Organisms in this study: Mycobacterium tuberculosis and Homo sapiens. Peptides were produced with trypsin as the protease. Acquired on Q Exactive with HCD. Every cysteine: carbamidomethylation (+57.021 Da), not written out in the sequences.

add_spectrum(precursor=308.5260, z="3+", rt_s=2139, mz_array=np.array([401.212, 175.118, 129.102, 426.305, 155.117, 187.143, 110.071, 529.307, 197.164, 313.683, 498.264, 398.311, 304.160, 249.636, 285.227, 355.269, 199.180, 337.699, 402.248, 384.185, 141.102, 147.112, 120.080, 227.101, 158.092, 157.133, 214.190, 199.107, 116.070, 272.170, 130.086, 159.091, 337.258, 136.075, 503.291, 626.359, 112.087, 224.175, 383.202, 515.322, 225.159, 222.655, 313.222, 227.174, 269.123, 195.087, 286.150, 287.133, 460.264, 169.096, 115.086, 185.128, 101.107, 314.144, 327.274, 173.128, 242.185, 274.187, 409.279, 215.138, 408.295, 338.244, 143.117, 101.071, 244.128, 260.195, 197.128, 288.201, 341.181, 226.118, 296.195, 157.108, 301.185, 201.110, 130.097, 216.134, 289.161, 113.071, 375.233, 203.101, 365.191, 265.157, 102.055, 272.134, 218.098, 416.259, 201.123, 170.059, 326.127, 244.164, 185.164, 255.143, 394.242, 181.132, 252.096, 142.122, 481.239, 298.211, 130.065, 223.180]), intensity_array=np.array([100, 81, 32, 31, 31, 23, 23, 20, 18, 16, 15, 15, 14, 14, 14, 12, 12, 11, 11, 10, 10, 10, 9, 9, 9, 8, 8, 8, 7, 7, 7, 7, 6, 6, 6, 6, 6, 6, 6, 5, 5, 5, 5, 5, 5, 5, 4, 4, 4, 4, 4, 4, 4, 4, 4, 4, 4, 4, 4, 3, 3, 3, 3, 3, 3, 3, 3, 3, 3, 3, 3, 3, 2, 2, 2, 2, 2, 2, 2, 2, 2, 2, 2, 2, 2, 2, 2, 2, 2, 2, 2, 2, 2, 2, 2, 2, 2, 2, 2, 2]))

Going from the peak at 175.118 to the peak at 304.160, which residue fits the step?
A difference of 129.042 is observed; it matches glutamate (E), residue mass 129.043.

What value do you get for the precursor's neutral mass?
The m/z less the proton mass (1.00728), all multiplied by 3, is 922.556 Da.

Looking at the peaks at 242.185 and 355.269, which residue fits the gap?
Between the peaks lies a gap of 113.084, matching leucine or isoleucine (L/I), for which the residue mass is 113.084.

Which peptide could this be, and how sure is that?
1. KIIAPPER - 99%

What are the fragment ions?
- 175.118: y1
- 304.160: y2
- 401.212: y3
- 201.110: y3 2+
- 498.264: y4
- 249.636: y4 2+
- 242.185: b2
- 355.269: b3
- 426.305: b4
- 375.233: b7 2+
- 157.108: y1-H2O
- 158.092: y1-NH3
- 286.150: y2-H2O
- 287.133: y2-NH3
- 383.202: y3-H2O
- 384.185: y3-NH3
- 481.239: y4-NH3
- 224.175: b2-H2O
- 225.159: b2-NH3
- 337.258: b3-H2O
- 338.244: b3-NH3
- 408.295: b4-H2O
- 409.279: b4-NH3
- 101.107: a1
- 214.190: a2
- 327.274: a3
- 398.311: a4
- 141.102: int(AP-CO)
- 157.133: int(IA-CO)
- 169.096: int(AP)
- 185.128: int(IA)
- 199.107: int(PE-CO)
- 199.180: int(II-CO)
- 227.101: int(PE)
- 227.174: int(II)
- 298.211: int(IIA)
- 102.055: immonium E
- 112.087: immonium R-NH3

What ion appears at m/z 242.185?
The peak at m/z 242.185 belongs to b2, i.e. the first 2 residues (KI), charge 1+.

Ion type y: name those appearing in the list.
y1, y2, y3 and y4.